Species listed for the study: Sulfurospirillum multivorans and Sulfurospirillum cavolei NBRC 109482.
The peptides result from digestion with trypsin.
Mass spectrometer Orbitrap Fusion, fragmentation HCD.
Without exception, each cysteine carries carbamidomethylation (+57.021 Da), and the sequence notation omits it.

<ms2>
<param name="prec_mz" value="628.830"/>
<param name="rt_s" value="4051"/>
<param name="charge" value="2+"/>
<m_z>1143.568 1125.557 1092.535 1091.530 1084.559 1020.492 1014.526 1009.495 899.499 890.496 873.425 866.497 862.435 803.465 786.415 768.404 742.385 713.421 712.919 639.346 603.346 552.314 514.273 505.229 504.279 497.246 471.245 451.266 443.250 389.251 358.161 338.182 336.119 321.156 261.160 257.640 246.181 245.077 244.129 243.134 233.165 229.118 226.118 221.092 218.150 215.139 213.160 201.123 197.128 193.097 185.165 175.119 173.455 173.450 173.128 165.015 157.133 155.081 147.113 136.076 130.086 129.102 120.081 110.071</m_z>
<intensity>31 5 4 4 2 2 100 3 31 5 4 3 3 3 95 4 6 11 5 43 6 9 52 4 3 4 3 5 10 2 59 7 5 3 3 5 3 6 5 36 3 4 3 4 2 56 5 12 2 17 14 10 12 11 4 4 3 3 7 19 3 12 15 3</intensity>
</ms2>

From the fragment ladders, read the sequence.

In neutral form, the 2+ precursor at m/z 628.830 has a mass of 1255.645 Da.

y series, C-terminal end first, starting from the mass of water plus a proton (19.018):
y1 175.119: +156.101 = R
y2 338.182: +163.063 = Y
y3 451.266: +113.084 = L/I
y4 552.314: +101.048 = T
y5 639.346: +87.032 = S
y6 786.415: +147.069 = F
y7 899.499: +113.084 = L/I
y8 1014.526: +115.027 = D
y9 1143.568: +129.042 = E
End of the y ladder to MH+: 113.08 = L/I

The b-ion series, read from the N-terminus, with a start of 1.007 (one proton):
b2 243.134: +242.127 = a gap that could be E + L/I, or K + N
b3 358.161: +115.027 = D
b4 471.245: +113.084 = L/I

The matched peptide reads IEDIFSTLYR and has a calculated mass of 1255.645 Da. The steps do not tell L from I, so the letters chosen there are not shown by the ladders.

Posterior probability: 99%
Peak labels:
120.081 → Imm-F
136.076 → Imm-Y
175.119 → y1
201.123 → internal-DI-CO
215.139 → a2
229.118 → internal-DI
233.165 → internal-IF-CO
243.134 → b2
245.077 → internal-ED
261.160 → internal-IF
321.156 → y2-NH3
338.182 → y2
358.161 → b3
443.250 → a4
451.266 → y3
471.245 → b4
505.229 → internal-EDIF
552.314 → y4
639.346 → y5
768.404 → y6-H2O
786.415 → y6
899.499 → y7
1014.526 → y8
1125.557 → y9-H2O
1143.568 → y9